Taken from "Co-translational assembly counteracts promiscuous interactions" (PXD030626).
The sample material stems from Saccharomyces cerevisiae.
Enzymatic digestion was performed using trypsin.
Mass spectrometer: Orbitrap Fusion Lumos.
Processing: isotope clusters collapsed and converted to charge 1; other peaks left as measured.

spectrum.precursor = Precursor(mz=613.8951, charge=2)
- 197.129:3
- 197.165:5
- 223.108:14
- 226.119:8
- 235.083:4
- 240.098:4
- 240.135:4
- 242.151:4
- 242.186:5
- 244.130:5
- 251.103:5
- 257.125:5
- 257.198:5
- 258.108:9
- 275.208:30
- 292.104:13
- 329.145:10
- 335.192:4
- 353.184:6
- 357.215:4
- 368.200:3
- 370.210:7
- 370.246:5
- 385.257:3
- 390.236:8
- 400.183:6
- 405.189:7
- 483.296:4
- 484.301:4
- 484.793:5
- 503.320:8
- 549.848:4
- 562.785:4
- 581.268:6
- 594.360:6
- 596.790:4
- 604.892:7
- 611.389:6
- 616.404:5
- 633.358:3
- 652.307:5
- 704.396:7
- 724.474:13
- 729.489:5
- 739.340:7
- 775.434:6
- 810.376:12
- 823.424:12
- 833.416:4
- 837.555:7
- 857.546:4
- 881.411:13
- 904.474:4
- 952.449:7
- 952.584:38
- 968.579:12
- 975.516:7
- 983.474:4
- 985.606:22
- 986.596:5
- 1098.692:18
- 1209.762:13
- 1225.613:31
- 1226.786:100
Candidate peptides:
- KLQQLILDKK [high, 99%]
Mods: none | Chemical formula: C56H103N15O15 | Mass error: -0.1 ppm | Share of listed intensity explained: 54% | Protein match: ARF guanine-nucleotide exchange factor 2 (GEA2, P39993) | Precursor neutral mass: 1225.776 Da
Interpreted peaks: precursor = 1226.786, b8 = 952.584, y2 = 275.208, y8 = 985.606, y9 = 1098.692, b6 = 724.474, y8-NH3 = 968.579, y4 = 503.320, y3 = 390.236, precursor-H2O^2 = 604.892, internal LQQ = 370.210, b7 = 837.555, b5 = 611.389, b5-NH3 = 594.360, b2 = 242.186, y6 = 729.489, y2-H2O = 257.198, b3 = 370.246, y8-NH3^2 = 484.793, y5 = 616.404, y9^2 = 549.848, y8-H2O^2 = 484.301, y7 = 857.546, internal LQQL = 483.296, internal LDK = 357.215